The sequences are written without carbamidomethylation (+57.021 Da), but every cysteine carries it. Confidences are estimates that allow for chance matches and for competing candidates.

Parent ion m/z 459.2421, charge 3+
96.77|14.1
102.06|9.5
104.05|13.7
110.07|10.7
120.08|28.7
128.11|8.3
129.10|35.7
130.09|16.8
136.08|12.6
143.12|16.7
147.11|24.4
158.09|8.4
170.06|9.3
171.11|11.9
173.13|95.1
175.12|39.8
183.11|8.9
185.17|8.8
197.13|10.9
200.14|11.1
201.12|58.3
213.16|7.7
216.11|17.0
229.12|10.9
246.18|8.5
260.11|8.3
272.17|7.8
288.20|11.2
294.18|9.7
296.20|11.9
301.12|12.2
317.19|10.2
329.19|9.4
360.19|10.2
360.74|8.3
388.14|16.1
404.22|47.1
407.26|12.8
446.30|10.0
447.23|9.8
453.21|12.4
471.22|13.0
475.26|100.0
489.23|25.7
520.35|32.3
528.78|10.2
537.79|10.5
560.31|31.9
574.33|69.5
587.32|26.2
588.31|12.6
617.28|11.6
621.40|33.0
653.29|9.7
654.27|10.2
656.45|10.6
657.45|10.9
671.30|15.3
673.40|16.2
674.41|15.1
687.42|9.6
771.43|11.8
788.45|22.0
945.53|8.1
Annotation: 175.12 is y1 +R, 317.19 is y3 +AA, 404.22 is y4 +S, 475.26 is y5 +A, 574.33 is y6 +V, 687.42 is y7 +I, 588.31 is y12²⁺, 201.12 is b2 +IS, 158.09 is y1-NH3, 183.11 is b2-H2O, 671.30 is b7-H2O, 173.13 is a2, 143.12 is internal VA-CO, 171.11 is internal VA, 185.17 is internal IV-CO, 213.16 is internal IV, 388.14 is internal SS[Formyl]NA
Top candidate: ISS[Formyl]NASTIVASAAR
Confidence: 40%
Could also be: ISSNAS[Formyl]TIVASAAR (35%); ISSNAST[Formyl]IVASAAR (5%); something else (20%)
These differ only in where the modification sits.

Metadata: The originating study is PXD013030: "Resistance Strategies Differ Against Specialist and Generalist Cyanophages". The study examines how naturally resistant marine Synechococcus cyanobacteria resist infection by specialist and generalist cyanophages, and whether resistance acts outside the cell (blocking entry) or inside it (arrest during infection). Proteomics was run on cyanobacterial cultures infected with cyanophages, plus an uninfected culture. Experimental condition: organism: Synechococcus; treatment: cyanophage infection. The proteins underwent trypsin digestion. The instrument was Q Exactive, and the fragmentation method was HCD.